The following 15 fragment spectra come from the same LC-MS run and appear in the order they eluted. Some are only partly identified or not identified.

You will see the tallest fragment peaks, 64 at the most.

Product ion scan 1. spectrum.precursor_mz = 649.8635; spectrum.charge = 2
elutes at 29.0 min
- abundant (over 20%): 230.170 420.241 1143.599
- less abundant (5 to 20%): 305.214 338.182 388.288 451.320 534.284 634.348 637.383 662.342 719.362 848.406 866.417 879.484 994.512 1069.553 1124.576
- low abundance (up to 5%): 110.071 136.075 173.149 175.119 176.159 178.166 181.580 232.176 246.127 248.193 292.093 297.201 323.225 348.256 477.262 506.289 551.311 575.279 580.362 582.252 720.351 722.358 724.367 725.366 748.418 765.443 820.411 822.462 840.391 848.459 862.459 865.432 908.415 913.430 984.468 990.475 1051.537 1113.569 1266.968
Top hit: (+304.21)-N(+0.98)GGQGEK(+304.21), 0.99
Modified residues: a TMTpro tag on the N-terminus, deamidation on N1 and a TMTpro tag on K7 | Precursor mass error: +0.1 ppm | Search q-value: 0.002 | Order not shown by the fragments: none
Peaks accounted for: 451.320: y(1), 580.362: y(2), 637.383: y(3), 765.443: y(4), 822.462: y(5), 879.484: y(6), 420.241: b(1), 477.262: b(2), 534.284: b(3), 662.342: b(4), 719.362: b(5), 848.406: b(6), 748.418: y(4)-NH3, 862.459: y(6)-NH3, 506.289: a(3), 634.348: a(4), 820.411: a(6), 305.214: tag ion

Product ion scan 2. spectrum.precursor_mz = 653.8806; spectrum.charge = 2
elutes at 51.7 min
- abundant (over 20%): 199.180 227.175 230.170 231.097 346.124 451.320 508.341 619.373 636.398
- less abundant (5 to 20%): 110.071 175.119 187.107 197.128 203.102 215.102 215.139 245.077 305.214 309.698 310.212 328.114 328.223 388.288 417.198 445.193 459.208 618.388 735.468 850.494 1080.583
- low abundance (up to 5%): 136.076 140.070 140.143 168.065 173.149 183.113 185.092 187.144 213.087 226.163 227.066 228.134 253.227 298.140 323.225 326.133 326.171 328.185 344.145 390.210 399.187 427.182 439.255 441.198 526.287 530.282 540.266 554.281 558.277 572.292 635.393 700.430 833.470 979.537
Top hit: LITEDVQGK(+304.21), 0.99
Modified residues: a TMTpro tag on K9 | Precursor mass error: +0.1 ppm | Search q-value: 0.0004 | Order not shown by the fragments: none
Peaks accounted for: 451.320: y(1), 508.341: y(2), 636.398: y(3), 735.468: y(4), 850.494: y(5), 979.537: y(6), 1080.583: y(7), 227.175: b(2), 328.223: b(3), 572.292: b(5), 618.388: y(3)-H2O, 619.373: y(3)-NH3, 833.470: y(5)-NH3, 310.212: b(3)-H2O, 439.255: b(4)-H2O, 554.281: b(5)-H2O, 199.180: a(2), 187.107: int. DV-CO, 187.144: int. IT-CO, 197.128: int. IT-H2O, 203.102: int. TE-CO, 213.087: int. TE-H2O, 215.102: int. DV, 215.139: int. IT, 227.066: int. ED-H2O, 228.134: int. VQ, 231.097: int. TE, 245.077: int. ED, 326.133: int. EDV-H2O, 328.114: int. TED-H2O, 344.145: int. EDV, 346.124: int. TED, 445.193: int. TEDV, 459.208: int. ITED, 305.214: tag ion

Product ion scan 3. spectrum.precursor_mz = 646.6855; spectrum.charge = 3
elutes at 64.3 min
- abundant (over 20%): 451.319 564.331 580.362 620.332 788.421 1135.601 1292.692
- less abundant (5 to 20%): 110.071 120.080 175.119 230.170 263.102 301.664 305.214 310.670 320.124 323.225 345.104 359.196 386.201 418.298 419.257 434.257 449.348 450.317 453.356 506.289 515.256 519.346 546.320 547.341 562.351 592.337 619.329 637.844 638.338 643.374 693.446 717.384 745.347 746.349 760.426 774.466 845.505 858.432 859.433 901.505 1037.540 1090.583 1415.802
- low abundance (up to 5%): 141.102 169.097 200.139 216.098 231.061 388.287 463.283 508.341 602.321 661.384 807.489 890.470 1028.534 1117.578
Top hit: (+304.21)-NSNPALN(+0.98)DNLEK(+304.21), 0.90; or (+304.21)-NSNPALNDN(+0.98)LEK(+304.21), 0.05
Modified residues: a TMTpro tag on the N-terminus, deamidation on N7 and a TMTpro tag on K12 | Precursor mass error: -0.2 ppm | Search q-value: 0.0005 | Order not shown by the fragments: N7-D8
Peaks accounted for under the best match: 451.319: y(1), 580.362: y(2), 693.446: y(3), 807.489: y(4), 1037.540: y(6), 419.257: b(1), 506.289: b(2), 620.332: b(3), 717.384: b(4), 788.421: b(5), 901.505: b(6), 562.351: y(2)-H2O, 602.321: b(3)-H2O, 592.337: a(3), 760.426: a(5), 345.104: int. N(+0.98)DN, 305.214: tag ion

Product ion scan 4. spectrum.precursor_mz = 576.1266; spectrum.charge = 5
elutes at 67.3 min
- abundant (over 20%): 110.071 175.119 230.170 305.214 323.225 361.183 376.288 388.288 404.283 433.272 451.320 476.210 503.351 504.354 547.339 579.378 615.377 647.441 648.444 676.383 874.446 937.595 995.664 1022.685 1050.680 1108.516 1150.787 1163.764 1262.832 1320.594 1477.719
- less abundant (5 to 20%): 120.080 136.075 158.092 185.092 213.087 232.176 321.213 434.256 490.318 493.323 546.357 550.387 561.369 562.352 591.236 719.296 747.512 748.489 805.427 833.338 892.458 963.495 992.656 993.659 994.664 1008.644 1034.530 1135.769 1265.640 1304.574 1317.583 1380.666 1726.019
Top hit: (+304.21)-FRQLSILVHPDK(+304.21)NQDDADR with an M+1 precursor, 0.85
Modified residues: a TMTpro tag on the N-terminus and a TMTpro tag on K12 | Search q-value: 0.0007 | Order not shown by the fragments: F1-H9, A17-D18
Peaks accounted for: 175.119: y(1), 361.183: y(3), 476.210: y(4), 591.236: y(5), 719.296: y(6), 833.338: y(7), 1265.640: y(8), 1380.666: y(9), 1477.719: y(10), 158.092: y(1)-NH3, 110.071: H immonium, 120.080: F immonium, 305.214: tag ion

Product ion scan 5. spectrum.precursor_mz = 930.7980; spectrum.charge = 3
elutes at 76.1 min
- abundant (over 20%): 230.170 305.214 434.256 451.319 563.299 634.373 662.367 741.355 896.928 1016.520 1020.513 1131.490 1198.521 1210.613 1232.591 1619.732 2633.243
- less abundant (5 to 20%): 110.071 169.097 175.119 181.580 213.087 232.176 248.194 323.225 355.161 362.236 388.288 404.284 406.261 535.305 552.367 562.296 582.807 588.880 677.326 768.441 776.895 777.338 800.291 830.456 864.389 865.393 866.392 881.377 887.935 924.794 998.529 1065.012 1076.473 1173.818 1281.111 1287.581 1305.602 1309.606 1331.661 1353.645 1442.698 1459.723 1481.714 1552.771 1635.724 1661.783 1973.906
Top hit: unassigned

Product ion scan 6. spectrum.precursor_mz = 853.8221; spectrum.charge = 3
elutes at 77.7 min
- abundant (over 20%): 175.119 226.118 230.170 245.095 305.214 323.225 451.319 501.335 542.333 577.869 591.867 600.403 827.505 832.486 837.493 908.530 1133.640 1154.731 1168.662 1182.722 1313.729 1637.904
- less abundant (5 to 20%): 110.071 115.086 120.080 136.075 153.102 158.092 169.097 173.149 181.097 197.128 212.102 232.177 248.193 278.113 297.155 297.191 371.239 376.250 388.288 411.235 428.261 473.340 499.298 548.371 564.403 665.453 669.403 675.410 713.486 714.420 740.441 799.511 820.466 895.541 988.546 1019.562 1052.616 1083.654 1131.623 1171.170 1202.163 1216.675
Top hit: (+304.21)-AAGR(+28.03)GIPAGVPM(+15.99)PQAPAGLAGPVR, 0.70; or (+304.21)-AAGR(+28.03)GIPAGVP(+15.99)MPQAPAGLAGPVR, 0.10
Peaks accounted for under the best match: 175.119: y(1), 371.239: y(3), 428.261: y(4), 499.298: y(5), 669.403: y(7), 740.441: y(8), 837.493: y(9), 908.530: y(10), 1133.640: y(12), 376.250: b(1), 1083.654: b(9), 542.333: b(9)^2, 1182.722: b(10), 591.867: b(10)^2, 158.092: y(1)-NH3, 411.235: y(4)-NH3, 820.466: y(9)-NH3, 1019.562: y(11)-NH3, 1216.675: y(13)-CH4SO, 1313.729: y(14)-CH4SO, 1637.904: y(18)-CH4SO, 1154.731: a(10), 832.486: precursor-CH4SO^3, 226.118: int. PAG, 297.155: int. PQA, 305.214: tag ion

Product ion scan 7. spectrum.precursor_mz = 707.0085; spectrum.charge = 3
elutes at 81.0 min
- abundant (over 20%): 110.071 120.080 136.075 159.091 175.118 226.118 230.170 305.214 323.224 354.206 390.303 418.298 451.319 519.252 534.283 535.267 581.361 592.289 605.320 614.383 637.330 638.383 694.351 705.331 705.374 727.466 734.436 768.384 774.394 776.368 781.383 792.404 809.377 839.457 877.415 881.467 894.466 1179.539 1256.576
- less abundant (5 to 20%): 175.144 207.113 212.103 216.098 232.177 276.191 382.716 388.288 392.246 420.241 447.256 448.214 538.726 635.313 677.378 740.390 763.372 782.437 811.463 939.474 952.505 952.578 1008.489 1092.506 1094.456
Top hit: (+304.21)-DDGISFSSQTAWAGSER with an M+1 precursor, 0.99
Modified residues: a TMTpro tag on the N-terminus | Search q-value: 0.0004 | Order not shown by the fragments: S8-Q9, G14-E16
Peaks accounted for: 175.118: y(1), 448.214: y(4), 519.252: y(5), 705.331: y(6), 776.368: y(7), 877.415: y(8), 1092.506: y(10), 1179.539: y(11), 420.241: b(1), 535.267: b(2), 592.289: b(3), 705.374: b(4), 792.404: b(5), 939.474: b(6), 216.098: y(4)-NH3^2, 774.394: b(5)-H2O, 1008.489: b(7)-H2O, 392.246: a(1), 677.378: a(4), 120.080: F immonium, 159.091: W immonium, 305.214: tag ion

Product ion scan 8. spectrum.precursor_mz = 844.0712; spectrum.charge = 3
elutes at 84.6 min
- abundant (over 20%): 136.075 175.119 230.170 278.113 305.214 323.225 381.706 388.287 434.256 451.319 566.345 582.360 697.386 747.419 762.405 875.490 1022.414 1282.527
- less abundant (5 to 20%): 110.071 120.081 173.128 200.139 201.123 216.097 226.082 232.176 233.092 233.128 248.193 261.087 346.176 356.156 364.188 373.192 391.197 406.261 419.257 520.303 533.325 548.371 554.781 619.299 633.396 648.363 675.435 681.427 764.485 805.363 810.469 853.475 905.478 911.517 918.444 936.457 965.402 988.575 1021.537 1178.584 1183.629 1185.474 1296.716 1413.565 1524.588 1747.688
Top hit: (+304.21)-NTQNLLQMPYGC(+57.02)GEQNMAR with an M+1 precursor, 0.99
Modified residues: a TMTpro tag on the N-terminus and carbamidomethylation on C12 | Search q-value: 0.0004 | Order not shown by the fragments: G11-C12, G13-E14, Q15-A18
Peaks accounted for: 175.119: y(1), 619.299: y(5), 805.363: y(7), 1022.414: y(9), 1185.474: y(10), 1282.527: y(11), 1413.565: y(12), 419.257: b(1), 520.303: b(2), 648.363: b(3), 762.405: b(4), 875.490: b(5), 988.575: b(6), 1524.588: y(13)-NH3, 373.192: int. LQM, 136.075: Y immonium, 305.214: tag ion

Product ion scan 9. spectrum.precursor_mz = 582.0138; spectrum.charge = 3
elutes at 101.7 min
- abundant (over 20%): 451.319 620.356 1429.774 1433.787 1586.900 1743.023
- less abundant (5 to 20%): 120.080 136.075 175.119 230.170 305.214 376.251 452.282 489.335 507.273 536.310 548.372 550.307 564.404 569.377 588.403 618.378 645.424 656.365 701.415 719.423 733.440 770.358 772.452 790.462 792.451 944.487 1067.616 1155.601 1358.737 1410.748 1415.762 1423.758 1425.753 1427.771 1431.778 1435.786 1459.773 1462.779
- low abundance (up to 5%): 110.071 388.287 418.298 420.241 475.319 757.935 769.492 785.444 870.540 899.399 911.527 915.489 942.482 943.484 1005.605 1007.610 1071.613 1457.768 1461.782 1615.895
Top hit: (+304.21)-FVNLGIEPPK(+304.21) with a sodium ion in place of a proton (+21.982 Da); the site is not settled, 0.30
Peaks accounted for: 451.319: y(1), 548.372: y(2), 645.424: y(3), 452.282: b(1), 120.080: F immonium, 305.214: tag ion

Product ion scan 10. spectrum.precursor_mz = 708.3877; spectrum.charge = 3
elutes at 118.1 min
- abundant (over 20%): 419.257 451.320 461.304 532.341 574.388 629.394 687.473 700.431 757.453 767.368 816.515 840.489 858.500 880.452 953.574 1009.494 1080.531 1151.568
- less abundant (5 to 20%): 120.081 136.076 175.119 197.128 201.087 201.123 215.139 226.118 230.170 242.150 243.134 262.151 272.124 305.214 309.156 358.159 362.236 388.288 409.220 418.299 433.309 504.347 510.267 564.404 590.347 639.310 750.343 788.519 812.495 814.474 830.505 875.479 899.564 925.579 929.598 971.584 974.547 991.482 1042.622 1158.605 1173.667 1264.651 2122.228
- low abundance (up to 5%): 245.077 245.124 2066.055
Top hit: (+304.21)-NLPAGTLAAEIQETFSR with an M+1 precursor, 0.99
Modified residues: a TMTpro tag on the N-terminus | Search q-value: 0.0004 | Order not shown by the fragments: none
Peaks accounted for: 175.119: y(1), 262.151: y(2), 409.220: y(3), 510.267: y(4), 639.310: y(5), 767.368: y(6), 880.452: y(7), 1009.494: y(8), 1080.531: y(9), 1151.568: y(10), 1264.651: y(11), 419.257: b(1), 532.341: b(2), 629.394: b(3), 700.431: b(4), 757.453: b(5), 858.500: b(6), 971.584: b(7), 1042.622: b(8), 245.124: y(2)-NH3, 750.343: y(6)-NH3, 991.482: y(8)-H2O, 840.489: b(6)-H2O, 953.574: b(7)-H2O, 504.347: a(2), 830.505: a(6), 197.128: int. TL-H2O, 201.087: int. AE, 215.139: int. TL, 226.118: int. PAG, 242.150: int. IQ, 243.134: int. EI, 272.124: int. AAE, 120.081: F immonium, 305.214: tag ion

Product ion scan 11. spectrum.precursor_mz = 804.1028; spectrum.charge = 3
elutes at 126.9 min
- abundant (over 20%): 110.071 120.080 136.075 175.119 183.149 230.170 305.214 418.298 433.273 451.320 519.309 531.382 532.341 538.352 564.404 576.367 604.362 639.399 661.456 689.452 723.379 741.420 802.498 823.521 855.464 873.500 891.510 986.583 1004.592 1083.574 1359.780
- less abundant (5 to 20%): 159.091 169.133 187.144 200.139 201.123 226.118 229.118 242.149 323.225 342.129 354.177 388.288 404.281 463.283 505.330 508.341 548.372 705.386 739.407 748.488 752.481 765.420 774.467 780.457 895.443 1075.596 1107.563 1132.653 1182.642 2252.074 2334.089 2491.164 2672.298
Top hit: (+304.21)-QVPN(+0.98)ESFFNFFSPLK(+304.21), 0.75; or (+304.21)-QVPNESFFN(+0.98)FFSPLK(+304.21), 0.10
Peaks accounted for under the best match: 451.320: y(1), 564.404: y(2), 661.456: y(3), 748.488: y(4), 433.273: b(1), 532.341: b(2), 1107.563: b(7), 342.129: int. PN(+0.98)E, 120.080: F immonium, 305.214: tag ion

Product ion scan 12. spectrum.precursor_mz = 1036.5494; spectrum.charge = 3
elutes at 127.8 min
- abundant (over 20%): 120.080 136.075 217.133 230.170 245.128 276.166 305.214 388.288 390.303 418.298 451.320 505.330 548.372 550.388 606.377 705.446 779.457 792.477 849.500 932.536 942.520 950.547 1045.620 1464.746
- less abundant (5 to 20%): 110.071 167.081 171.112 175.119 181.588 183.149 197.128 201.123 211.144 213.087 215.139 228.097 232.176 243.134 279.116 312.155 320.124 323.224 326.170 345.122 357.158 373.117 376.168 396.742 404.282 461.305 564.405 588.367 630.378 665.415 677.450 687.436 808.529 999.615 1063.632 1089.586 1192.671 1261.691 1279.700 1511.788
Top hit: (+304.21)-LSTVSGTLESYSLPFMFYNDVK(+304.21) with an M+1 precursor, 0.99
Modified residues: a TMTpro tag on the N-terminus and a TMTpro tag on K22 | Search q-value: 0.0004 | Order not shown by the fragments: Y11-L13, P14-M16
Peaks accounted for: 451.320: y(1), 550.388: y(2), 665.415: y(3), 779.457: y(4), 942.520: y(5), 1089.586: y(6), 1464.746: y(9), 418.298: b(1), 505.330: b(2), 606.377: b(3), 705.446: b(4), 792.477: b(5), 849.500: b(6), 950.547: b(7), 1063.632: b(8), 1192.671: b(9), 1279.700: b(10), 588.367: b(3)-H2O, 687.436: b(4)-H2O, 932.536: b(7)-H2O, 1045.620: b(8)-H2O, 1261.691: b(10)-H2O, 1511.788: b(12)-H2O, 390.303: a(1), 677.450: a(4), 183.149: int. LP-CO, 197.128: int. TL-H2O, 201.123: int. TV, 211.144: int. LP, 215.139: int. TL, 217.133: int. PF-CO, 243.134: int. LE, 245.128: int. PF, 279.116: int. FM, 376.168: int. PFM, 120.080: F immonium, 136.075: Y immonium, 305.214: tag ion

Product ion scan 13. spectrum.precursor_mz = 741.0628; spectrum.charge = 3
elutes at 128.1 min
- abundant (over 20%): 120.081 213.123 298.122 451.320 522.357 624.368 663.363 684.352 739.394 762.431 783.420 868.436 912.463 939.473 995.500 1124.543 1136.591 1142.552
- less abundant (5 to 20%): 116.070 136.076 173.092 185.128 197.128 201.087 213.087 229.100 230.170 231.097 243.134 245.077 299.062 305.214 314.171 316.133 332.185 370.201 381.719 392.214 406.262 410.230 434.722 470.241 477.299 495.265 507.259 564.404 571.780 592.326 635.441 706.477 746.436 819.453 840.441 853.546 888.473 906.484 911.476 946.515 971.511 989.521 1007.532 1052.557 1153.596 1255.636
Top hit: (+304.21)-GTEAVGSTFLEAIPMSLPP, 0.90
Modified residues: a TMTpro tag on the N-terminus | Precursor mass error: -0.3 ppm | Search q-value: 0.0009 | Specificity: one end was not made by the enzyme | Order not shown by the fragments: G1-E3, F9-L17
Peaks accounted for: 116.070: y(1), 213.123: y(2), 592.326: b(3), 663.363: b(4), 762.431: b(5), 819.453: b(6), 906.484: b(7), 1007.532: b(8), 888.473: b(7)-H2O, 989.521: b(8)-H2O, 1136.591: b(9)-H2O, 298.122: int. PMS-H2O, 314.171: int. LEA, 316.133: int. PMS, 120.081: F immonium, 305.214: tag ion

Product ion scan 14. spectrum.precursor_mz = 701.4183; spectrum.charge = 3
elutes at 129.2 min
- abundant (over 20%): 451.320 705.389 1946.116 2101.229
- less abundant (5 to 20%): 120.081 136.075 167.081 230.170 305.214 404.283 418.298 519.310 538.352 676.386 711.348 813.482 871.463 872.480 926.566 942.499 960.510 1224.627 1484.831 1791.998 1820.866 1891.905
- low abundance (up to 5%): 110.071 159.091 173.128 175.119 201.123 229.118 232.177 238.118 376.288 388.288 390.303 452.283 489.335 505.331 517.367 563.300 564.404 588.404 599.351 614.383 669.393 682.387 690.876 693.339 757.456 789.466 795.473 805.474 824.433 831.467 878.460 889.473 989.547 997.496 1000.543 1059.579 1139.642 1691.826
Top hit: (+304.21)-ISLPVILMDETLK(+304.21) + a sodium ion in place of a proton (+21.982 Da) (site open), 0.40
Peaks accounted for: 451.320: y(1), 564.404: y(2), 1484.831: y(10), 418.298: b(1), 505.331: b(2), 390.303: a(1), 305.214: tag ion

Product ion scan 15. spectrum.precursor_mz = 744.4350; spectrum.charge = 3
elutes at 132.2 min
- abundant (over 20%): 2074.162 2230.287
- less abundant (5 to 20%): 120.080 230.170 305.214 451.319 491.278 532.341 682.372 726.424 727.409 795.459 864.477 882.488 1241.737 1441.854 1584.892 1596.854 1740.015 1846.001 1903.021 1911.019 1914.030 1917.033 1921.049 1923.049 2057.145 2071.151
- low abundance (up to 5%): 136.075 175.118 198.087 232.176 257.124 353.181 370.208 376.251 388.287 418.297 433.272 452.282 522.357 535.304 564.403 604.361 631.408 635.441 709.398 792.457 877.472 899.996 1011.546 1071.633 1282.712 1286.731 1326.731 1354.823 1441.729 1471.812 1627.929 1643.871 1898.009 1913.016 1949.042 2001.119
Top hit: (+304.21)-ADIWSLGITAIELAK(+304.21) with a sodium ion in place of a proton (+21.982 Da); the site is not settled, 0.90
Peaks accounted for: 451.319: y(1), 522.357: y(2), 635.441: y(3), 1071.633: y(7), 1241.737: y(9), 1354.823: y(10), 1441.854: y(11), 1627.929: y(12), 376.251: b(1), 491.278: b(2), 604.361: b(3), 877.472: b(5), 1596.854: b(12), 305.214: tag ion

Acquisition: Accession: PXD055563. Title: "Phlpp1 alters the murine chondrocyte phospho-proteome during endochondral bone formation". Species sampled: Mus musculus. Sample details: material: chondrocytes; extract: total protein (unenriched); fraction: 06. Digest: trypsin. Acquisition was done on Orbitrap Fusion Lumos.